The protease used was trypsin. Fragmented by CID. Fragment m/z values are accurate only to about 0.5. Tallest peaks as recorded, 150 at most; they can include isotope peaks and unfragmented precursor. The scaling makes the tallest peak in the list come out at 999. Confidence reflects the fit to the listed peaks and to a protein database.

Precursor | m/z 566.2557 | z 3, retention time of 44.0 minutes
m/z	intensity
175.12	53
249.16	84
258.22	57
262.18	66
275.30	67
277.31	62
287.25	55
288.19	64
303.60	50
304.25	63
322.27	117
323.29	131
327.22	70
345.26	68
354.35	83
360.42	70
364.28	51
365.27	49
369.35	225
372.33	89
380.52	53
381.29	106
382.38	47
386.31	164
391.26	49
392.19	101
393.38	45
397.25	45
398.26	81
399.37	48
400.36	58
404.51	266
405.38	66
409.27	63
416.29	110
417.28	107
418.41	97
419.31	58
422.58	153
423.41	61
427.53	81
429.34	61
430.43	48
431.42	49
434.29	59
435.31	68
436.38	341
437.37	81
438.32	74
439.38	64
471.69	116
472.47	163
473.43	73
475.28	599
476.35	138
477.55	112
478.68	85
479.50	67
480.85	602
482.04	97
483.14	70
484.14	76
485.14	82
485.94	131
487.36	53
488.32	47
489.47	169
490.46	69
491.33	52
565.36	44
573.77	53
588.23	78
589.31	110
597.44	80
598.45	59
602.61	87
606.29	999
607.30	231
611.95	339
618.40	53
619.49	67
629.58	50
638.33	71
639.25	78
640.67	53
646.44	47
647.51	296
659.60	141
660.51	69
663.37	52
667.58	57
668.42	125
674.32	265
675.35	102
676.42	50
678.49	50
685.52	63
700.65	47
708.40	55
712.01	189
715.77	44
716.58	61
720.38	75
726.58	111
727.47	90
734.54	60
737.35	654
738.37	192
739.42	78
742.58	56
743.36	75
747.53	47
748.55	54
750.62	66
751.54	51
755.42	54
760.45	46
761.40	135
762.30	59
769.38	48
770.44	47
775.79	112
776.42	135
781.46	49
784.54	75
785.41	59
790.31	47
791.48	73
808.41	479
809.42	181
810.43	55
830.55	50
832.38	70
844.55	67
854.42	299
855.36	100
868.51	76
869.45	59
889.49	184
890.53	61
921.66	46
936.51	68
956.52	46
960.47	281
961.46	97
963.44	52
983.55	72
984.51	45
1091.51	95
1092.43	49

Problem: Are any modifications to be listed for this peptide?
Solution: No, nothing to report.

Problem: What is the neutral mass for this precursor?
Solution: The expression (m/z − 1.00728) × 3 evaluates to 1695.745 Da.

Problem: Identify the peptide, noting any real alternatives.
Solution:
#1 KSEAEESQAMMAEQK 0.99

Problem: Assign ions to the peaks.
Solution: y2 (275.30); b3-H2O (327.22); b3 (345.26); y6^2+ (369.35); b7-H2O^2+ (372.33); b7^2+ (381.29); b4-H2O (398.26); b4 (416.29); b8-H2O^2+ (436.38); y4 (475.28); y4 M+1 (476.35); b9^2+ (480.85); y5-NH3 (589.31); y5 (606.29); y5 M+1 (607.30); b11^2+ (611.95); b12^2+ (647.51); b6 (674.32); b6 M+1 (675.35); b13^2+ (712.01); y6 (737.35); y6 M+1 (738.37); b7 (761.40); b7 M+1 (762.30); b14^2+ or y14-H2O^2+ (775.79); y7 (808.41); y7 M+1 (809.42); b8 (889.49); b8 M+1 (890.53); y8 (936.51); b9 (960.47); b9 M+1 (961.46); b10 (1091.51); b10 M+1 (1092.43)